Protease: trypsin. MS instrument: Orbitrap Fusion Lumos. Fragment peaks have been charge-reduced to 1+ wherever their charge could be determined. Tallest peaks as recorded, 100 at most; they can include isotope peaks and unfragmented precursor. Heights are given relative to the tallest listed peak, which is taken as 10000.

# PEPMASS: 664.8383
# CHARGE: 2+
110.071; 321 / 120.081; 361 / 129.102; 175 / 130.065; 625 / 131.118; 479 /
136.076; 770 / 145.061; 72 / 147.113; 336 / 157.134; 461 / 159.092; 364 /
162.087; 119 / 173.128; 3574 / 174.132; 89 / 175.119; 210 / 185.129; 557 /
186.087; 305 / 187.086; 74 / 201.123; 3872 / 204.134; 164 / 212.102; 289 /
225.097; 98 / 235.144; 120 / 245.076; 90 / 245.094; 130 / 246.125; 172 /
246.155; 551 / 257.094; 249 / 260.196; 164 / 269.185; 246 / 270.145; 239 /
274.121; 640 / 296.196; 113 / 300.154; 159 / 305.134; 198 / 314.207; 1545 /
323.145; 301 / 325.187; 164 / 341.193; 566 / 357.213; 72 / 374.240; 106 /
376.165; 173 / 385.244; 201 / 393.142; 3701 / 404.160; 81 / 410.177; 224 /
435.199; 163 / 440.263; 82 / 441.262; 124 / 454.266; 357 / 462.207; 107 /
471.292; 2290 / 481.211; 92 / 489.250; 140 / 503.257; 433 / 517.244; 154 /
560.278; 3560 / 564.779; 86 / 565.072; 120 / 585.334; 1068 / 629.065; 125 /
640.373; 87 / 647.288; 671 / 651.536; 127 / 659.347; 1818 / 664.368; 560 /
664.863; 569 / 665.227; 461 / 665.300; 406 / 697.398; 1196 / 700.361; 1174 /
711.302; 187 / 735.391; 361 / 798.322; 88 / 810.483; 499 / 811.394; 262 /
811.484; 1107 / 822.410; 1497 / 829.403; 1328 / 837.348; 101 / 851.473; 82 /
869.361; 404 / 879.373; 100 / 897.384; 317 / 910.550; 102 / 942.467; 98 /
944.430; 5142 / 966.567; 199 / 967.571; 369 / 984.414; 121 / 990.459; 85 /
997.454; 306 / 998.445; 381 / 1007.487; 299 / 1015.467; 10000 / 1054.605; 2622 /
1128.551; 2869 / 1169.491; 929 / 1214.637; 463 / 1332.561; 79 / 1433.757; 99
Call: SLIADEDNPNLK (near certain, 99%)
Modifications: none
Intensity explained: 53%
Observed mass: 1327.662 Da
Order taken from the database: S1-L2
Ions assigned:
  129.102 y1-H2O
  147.113 y1
  157.134 internal IA-CO
  173.128 a2
  174.132 a2 isotope
  185.129 internal IA
  201.123 b2
  212.102 internal NP
  245.076 internal DE
  260.196 y2
  296.196 b3-H2O
  300.154 internal IAD
  314.207 b3
  325.187 internal PNL
  357.213 y3-NH3
  374.240 y3
  385.244 b4
  454.266 y4-NH3
  471.292 y4
  564.779 y10^2
  585.334 y5
  700.361 y6
  811.394 y7-H2O
  829.403 y7
  944.430 y8
  997.454 y9-H2O
  998.445 y9-NH3
  1015.467 y9
  1128.551 y10